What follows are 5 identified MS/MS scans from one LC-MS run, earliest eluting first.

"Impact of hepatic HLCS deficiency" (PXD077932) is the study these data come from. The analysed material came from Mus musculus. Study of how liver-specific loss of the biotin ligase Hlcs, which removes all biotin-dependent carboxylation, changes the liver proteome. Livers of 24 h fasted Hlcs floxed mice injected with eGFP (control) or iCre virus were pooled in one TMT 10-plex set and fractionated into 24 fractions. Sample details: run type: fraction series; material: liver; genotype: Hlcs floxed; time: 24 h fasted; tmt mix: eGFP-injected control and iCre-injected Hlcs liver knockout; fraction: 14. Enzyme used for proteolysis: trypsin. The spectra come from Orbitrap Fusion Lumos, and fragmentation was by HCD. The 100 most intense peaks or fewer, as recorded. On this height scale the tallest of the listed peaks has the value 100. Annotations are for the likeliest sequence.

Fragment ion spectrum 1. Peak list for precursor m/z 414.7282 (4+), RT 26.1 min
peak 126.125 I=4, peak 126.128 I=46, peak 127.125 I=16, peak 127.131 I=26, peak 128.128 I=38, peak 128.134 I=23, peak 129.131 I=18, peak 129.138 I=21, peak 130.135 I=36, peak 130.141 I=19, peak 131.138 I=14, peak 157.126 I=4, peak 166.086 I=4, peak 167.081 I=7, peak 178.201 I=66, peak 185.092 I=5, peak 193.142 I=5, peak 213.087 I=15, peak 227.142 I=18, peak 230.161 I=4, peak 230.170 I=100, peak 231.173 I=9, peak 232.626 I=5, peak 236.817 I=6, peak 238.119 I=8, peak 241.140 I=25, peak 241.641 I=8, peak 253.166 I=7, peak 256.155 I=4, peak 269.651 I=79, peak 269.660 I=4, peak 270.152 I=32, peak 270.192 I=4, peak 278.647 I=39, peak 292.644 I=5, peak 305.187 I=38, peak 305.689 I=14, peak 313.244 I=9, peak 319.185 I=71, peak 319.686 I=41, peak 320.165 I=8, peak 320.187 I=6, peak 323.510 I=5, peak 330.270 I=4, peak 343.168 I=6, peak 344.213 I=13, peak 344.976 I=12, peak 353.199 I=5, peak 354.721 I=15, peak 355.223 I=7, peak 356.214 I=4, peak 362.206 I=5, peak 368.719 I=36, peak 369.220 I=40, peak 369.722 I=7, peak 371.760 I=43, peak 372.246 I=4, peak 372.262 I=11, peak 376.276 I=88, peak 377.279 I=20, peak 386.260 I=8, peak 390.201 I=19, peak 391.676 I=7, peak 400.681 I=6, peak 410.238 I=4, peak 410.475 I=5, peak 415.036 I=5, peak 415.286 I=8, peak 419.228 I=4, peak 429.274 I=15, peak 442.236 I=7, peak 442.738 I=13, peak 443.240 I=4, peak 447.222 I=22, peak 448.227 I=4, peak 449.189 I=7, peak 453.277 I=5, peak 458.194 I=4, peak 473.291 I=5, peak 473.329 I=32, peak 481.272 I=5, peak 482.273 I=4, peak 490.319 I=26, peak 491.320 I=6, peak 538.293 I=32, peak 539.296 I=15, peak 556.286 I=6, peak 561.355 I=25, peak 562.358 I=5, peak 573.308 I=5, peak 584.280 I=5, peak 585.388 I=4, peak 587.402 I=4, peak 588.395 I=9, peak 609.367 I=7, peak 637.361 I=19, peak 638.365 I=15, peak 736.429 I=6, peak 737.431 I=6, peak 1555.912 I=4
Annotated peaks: 376.276: y1, 490.319: y2, 561.355: y3, 344.213: b1, 481.272: b2, 241.140: b2++, 538.293: b3, 269.651: b3++, 637.361: b4, 319.185: b4++, 736.429: b5, 368.719: b5++, 442.236: b6++, 473.291: y2-NH3, 232.626: b2-NH3++, 453.277: a2, 609.367: a4, 410.475: precursor-NH3++++, 230.170: intact tag, 126.125: reporter ion, 126.128: reporter ion, 127.125: reporter ion, 127.131: reporter ion, 128.128: reporter ion, 128.134: reporter ion, 129.131: reporter ion, 129.138: reporter ion, 130.135: reporter ion, 130.141: reporter ion, 131.138: reporter ion, 231.173: intact tag 13C, 241.641: b2++ 13C, 270.152: b3++ 13C, 319.686: b4++ 13C, 320.187: b4++ 13C2, 377.279: y1 13C, 491.320: y2 13C, 539.296: b3 13C, 562.358: y3 13C, 638.365: b4 13C
Peptide candidates:
1. (tmt)-NHGVVM(ox)PDANK(tmt) [0.99]
PTMs: a TMT 6/10/11-plex tag on the N-terminus, oxidation on M6 and a TMT 6/10/11-plex tag on K11 | Precursor neutral mass: 1654.884 Da

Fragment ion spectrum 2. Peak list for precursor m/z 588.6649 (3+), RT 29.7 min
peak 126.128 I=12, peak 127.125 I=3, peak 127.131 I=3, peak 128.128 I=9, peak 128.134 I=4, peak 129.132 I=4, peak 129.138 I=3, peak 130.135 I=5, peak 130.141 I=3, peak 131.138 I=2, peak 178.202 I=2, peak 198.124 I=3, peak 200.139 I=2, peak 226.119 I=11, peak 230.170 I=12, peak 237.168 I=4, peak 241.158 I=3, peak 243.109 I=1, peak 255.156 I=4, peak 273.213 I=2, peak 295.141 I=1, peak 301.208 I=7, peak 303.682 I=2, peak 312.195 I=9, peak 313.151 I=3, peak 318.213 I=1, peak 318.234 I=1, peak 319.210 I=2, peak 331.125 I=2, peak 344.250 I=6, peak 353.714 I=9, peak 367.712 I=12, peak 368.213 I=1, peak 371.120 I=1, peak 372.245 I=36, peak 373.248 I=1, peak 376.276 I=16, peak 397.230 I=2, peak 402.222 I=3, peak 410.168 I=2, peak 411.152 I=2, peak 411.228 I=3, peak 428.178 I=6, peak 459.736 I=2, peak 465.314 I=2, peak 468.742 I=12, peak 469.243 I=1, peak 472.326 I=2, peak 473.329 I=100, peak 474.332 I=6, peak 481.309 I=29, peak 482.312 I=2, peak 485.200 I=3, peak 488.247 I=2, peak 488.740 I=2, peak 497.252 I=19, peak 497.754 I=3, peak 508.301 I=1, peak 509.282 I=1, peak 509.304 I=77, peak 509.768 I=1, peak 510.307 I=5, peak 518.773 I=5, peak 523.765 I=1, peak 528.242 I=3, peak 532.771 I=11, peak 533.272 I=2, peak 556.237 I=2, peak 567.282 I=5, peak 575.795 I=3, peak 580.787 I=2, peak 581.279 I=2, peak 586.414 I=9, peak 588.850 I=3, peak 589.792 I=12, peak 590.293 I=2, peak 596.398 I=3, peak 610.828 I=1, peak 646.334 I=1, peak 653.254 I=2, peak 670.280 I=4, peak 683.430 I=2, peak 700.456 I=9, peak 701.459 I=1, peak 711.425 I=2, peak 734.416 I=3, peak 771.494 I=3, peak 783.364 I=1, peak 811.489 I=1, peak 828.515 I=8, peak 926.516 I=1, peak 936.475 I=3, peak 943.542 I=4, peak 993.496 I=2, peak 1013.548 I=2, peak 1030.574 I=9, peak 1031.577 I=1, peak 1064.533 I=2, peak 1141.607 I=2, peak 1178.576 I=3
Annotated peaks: 376.276: y1, 473.329: y2, 237.168: y2++, 586.414: y3, 700.456: y4, 771.494: y5, 828.515: y6, 943.542: y7, 1030.574: y8, 301.208: b1, 372.245: b2, 509.304: b3, 255.156: b3++, 303.682: b4++, 734.416: b5, 367.712: b5++, 411.228: b6++, 936.475: b7, 468.742: b7++, 993.496: b8, 497.252: b8++, 1064.533: b9, 532.771: b9++, 1178.576: b10, 646.334: b11++, 683.430: y4-NH3, 811.489: y6-NH3, 926.516: y7-NH3, 1013.548: y8-NH3, 1141.607: y9-NH3, 402.222: b6-H2O++, 459.736: b7-H2O++, 488.247: b8-H2O++, 488.740: b8-NH3++, 523.765: b9-H2O++, 580.787: b10-H2O++, 581.279: b10-NH3++, 273.213: a1, 344.250: a2, 481.309: a3, 198.124: internal PQ-CO, 226.119: internal PQ, 243.109: internal GAN, 295.141: internal PQS-H2O, 313.151: internal PQS, 331.125: internal QSD, 428.178: internal PQSD, 485.200: internal PQSDG, 556.237: internal PQSDGA, 230.170: intact tag, 126.128: reporter ion, 127.125: reporter ion, 127.131: reporter ion, 128.128: reporter ion, 128.134: reporter ion, 129.132: reporter ion, 129.138: reporter ion, 130.135: reporter ion, 130.141: reporter ion, 131.138: reporter ion, 368.213: b5++ 13C, 373.248: b2 13C, 469.243: b7++ 13C, 474.332: y2 13C, 482.312: a3 13C, 497.754: b8++ 13C, 510.307: b3 13C, 533.272: b9++ 13C, 701.459: y4 13C, 1031.577: y8 13C
Peptide candidates:
1. (tmt)-AAHPQSDGANLPK(tmt) [0.99]
PTMs: a TMT 6/10/11-plex tag on the N-terminus and a TMT 6/10/11-plex tag on K13 | Precursor neutral mass: 1762.973 Da

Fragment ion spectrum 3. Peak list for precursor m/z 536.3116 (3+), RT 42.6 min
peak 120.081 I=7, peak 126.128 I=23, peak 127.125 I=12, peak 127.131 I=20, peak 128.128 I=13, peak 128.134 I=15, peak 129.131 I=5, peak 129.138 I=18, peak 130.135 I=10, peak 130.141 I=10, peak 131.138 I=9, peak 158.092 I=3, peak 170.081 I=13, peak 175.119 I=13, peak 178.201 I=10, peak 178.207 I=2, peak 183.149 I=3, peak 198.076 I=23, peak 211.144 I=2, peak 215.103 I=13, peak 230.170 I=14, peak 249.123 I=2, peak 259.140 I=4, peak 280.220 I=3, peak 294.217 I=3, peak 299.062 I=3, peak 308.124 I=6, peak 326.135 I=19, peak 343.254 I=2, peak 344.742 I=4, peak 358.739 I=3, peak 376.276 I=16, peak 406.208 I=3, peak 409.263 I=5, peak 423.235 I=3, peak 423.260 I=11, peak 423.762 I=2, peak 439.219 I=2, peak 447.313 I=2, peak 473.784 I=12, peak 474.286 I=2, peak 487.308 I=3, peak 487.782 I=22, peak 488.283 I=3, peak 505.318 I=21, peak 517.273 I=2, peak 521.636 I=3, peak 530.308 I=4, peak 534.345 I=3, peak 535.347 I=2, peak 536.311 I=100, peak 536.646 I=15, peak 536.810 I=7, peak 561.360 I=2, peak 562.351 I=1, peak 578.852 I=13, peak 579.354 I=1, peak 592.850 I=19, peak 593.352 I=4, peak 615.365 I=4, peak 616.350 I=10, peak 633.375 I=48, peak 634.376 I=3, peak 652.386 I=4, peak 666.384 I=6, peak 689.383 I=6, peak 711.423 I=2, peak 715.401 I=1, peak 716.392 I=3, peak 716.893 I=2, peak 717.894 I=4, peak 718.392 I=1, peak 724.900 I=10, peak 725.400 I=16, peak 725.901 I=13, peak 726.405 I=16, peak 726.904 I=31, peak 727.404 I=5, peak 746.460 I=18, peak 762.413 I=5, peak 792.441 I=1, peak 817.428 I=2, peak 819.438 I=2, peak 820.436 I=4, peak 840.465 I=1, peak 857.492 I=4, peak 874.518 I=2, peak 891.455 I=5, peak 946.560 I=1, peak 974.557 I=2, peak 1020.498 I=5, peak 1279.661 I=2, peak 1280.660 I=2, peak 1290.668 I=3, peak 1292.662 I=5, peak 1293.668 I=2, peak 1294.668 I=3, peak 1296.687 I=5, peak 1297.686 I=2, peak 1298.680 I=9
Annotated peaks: 175.119: y1, 423.235: y3, 633.375: y5, 762.413: y6, 891.455: y7, 1020.498: y8, 294.217: b1++, 358.739: b2++, 423.260: b3++, 974.557: b4, 487.782: b4++, 592.850: b6++, 666.384: b7++, 158.092: y1-NH3, 259.140: y2-NH3, 406.208: y3-NH3, 615.365: y5-H2O, 616.350: y5-NH3, 946.560: a4, 530.308: precursor-H2O+++, 536.311: precursor+++, 120.081: immonium F, 230.170: intact tag, 126.128: reporter ion, 127.125: reporter ion, 127.131: reporter ion, 128.128: reporter ion, 128.134: reporter ion, 129.131: reporter ion, 129.138: reporter ion, 130.135: reporter ion, 130.141: reporter ion, 131.138: reporter ion, 423.762: b3++ 13C, 488.283: b4++ 13C, 536.646: precursor+++ 13C, 593.352: b6++ 13C, 634.376: y5 13C
Peptide candidates:
1. (tmt)-K(tmt)EEEPIFTR [0.99]
PTMs: a TMT 6/10/11-plex tag on the N-terminus and a TMT 6/10/11-plex tag on K1 | Precursor neutral mass: 1605.913 Da

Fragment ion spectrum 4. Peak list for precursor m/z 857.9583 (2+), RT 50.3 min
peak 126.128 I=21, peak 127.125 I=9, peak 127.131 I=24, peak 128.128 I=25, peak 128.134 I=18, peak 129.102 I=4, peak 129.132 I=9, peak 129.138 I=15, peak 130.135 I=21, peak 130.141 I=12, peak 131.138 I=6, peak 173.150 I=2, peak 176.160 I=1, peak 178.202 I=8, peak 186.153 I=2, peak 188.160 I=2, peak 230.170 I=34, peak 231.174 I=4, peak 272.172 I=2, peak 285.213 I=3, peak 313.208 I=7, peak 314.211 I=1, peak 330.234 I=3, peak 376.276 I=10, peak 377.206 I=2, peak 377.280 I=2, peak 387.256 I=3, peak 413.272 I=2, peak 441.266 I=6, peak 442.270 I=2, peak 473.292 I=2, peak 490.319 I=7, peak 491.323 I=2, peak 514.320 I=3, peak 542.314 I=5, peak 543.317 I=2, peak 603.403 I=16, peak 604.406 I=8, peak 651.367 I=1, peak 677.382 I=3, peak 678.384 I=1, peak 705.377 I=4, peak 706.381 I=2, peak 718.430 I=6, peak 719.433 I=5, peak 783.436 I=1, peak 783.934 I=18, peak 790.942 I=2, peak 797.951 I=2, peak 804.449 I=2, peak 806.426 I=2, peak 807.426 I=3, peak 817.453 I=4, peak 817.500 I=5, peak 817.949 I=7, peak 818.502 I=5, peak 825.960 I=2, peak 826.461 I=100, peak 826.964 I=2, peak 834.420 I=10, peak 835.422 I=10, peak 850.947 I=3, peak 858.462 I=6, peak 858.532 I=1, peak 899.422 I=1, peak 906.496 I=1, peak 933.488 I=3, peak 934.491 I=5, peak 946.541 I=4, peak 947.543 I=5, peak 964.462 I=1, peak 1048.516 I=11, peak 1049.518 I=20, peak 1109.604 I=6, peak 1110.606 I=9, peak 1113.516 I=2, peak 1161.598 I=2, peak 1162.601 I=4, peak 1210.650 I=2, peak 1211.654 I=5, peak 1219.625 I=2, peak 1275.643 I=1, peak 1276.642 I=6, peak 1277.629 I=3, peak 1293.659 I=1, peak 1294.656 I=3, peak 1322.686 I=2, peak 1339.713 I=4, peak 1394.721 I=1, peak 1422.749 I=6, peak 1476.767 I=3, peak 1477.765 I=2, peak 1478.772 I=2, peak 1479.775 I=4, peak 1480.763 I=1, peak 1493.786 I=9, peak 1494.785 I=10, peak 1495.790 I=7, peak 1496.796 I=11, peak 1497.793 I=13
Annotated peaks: 376.276: y1, 490.319: y2, 603.403: y3, 718.430: y4, 817.500: y5, 946.541: y6, 1109.604: y7, 1210.650: y8, 377.206: b1, 473.292: y2-NH3, 441.266: b2-CH4SO, 542.314: b3-CH4SO, 705.377: b4-CH4SO, 834.420: b5-CH4SO, 933.488: b6-CH4SO, 1048.516: b7-CH4SO, 1161.598: b8-CH4SO, 1275.643: b9-CH4SO, 825.960: precursor-CH4SO++, 230.170: intact tag, 126.128: reporter ion, 127.125: reporter ion, 127.131: reporter ion, 128.128: reporter ion, 128.134: reporter ion, 129.132: reporter ion, 129.138: reporter ion, 130.135: reporter ion, 130.141: reporter ion, 131.138: reporter ion, 231.174: intact tag 13C, 377.280: y1 13C, 442.270: b2-CH4SO 13C, 491.323: y2 13C, 543.317: b3-CH4SO 13C, 604.406: y3 13C, 706.381: b4-CH4SO 13C, 719.433: y4 13C, 818.502: y5 13C, 835.422: b5-CH4SO 13C
Peptide candidates:
1. (tmt)-M(ox)QTYEVDLNK(tmt) [0.90]
PTMs: a TMT 6/10/11-plex tag on the N-terminus, oxidation on M1 and a TMT 6/10/11-plex tag on K10 | Precursor neutral mass: 1713.902 Da

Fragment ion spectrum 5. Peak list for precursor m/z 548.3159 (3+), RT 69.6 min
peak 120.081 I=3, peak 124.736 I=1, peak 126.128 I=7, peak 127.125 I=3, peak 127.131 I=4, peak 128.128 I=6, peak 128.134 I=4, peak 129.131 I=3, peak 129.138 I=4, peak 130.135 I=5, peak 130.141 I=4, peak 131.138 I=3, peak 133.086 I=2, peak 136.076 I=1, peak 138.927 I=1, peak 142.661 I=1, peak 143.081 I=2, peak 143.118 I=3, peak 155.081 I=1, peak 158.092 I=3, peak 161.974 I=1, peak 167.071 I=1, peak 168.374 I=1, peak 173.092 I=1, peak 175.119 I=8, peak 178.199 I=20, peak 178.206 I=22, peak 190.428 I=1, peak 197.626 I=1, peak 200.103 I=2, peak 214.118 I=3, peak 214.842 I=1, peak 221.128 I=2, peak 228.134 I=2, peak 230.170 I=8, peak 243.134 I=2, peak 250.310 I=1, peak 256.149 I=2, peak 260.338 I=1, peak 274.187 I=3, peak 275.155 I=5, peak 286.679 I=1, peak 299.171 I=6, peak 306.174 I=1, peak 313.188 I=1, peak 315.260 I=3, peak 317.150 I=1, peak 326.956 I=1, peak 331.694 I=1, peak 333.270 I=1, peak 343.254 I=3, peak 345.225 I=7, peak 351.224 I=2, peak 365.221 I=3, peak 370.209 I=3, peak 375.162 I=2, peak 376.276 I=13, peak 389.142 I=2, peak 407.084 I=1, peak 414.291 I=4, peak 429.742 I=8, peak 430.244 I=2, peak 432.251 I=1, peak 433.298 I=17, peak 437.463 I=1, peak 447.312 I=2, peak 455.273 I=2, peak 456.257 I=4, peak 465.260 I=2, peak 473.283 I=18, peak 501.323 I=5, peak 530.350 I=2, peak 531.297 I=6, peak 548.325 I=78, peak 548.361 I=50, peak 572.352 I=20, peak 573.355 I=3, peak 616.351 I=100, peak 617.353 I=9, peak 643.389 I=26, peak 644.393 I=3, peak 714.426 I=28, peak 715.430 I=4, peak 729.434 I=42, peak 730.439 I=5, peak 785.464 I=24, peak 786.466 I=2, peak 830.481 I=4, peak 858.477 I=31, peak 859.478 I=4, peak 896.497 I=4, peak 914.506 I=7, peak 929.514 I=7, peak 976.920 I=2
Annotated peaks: 175.119: y1, 274.187: y2, 345.225: y3, 473.283: y4, 572.352: y5, 286.679: y5++, 643.389: y6, 714.426: y7, 785.464: y8, 914.506: y9, 343.254: b1, 414.291: b2, 501.323: b3, 616.351: b4, 729.434: b5, 858.477: b6, 929.514: b7, 158.092: y1-NH3, 455.273: y4-H2O, 456.257: y4-NH3, 896.497: y9-H2O, 315.260: a1, 830.481: a6, 143.081: internal AA, 200.103: internal QA, 214.118: internal AAA, 228.134: internal VQ, 243.134: internal IE, 299.171: internal AVQ, 313.188: internal AAAV, 370.209: internal AAVQ, 230.170: intact tag, 126.128: reporter ion, 127.125: reporter ion, 127.131: reporter ion, 128.128: reporter ion, 128.134: reporter ion, 129.131: reporter ion, 129.138: reporter ion, 130.135: reporter ion, 130.141: reporter ion, 131.138: reporter ion, 573.355: y5 13C, 617.353: b4 13C, 644.393: y6 13C, 715.430: y7 13C, 730.439: b5 13C, 786.466: y8 13C, 859.478: b6 13C
Peptide candidates:
1. (tmt)-LASDIEAAAVQAVR [0.99]
PTMs: a TMT 6/10/11-plex tag on the N-terminus | Precursor neutral mass: 1641.926 Da